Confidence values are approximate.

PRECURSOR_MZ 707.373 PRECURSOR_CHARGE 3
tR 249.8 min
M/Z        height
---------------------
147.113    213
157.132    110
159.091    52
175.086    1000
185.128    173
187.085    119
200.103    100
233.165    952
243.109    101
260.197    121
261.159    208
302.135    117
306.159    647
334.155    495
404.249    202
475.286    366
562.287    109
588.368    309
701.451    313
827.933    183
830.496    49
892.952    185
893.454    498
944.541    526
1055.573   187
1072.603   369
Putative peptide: FISDVMNQLQNELLATGVK
Posterior probability: 0.65
Other candidates: FINDVM(ox)AQLQNELLATGVK [0.35]
More than one peptide fits the precursor and some of the fragments.
Marked peaks for the leading candidate: 147.113 y1 | 157.132 int(LA-CO) | 185.128 int(LA) | 233.165 a2 | 243.109 int(NQ) | 261.159 b2 | 302.135 int(SDV) | 404.249 y4 | 475.286 y5 | 562.287 b5 | 588.368 y6 | 701.451 y7 | 830.496 y8 | 944.541 y9 | 1055.573 y10-NH3 | 1072.603 y10

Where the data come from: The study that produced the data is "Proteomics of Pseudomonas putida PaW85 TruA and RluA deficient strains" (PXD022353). The sample under study is from Pseudomonas putida KT2440. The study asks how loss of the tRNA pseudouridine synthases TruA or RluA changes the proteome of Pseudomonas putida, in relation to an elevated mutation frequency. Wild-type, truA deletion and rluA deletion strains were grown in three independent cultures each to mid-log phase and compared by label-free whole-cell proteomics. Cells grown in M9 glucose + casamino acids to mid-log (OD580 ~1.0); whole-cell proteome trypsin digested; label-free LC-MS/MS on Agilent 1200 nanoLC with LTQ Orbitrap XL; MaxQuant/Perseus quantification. The sample: strain: PaW85 (KT2440 isogenic); material: whole cells; genotype: rluA deletion; medium: M9 glucose + casamino acids; time: mid-log phase. Digestion of the proteins employed trypsin. The data come from LTQ Orbitrap XL.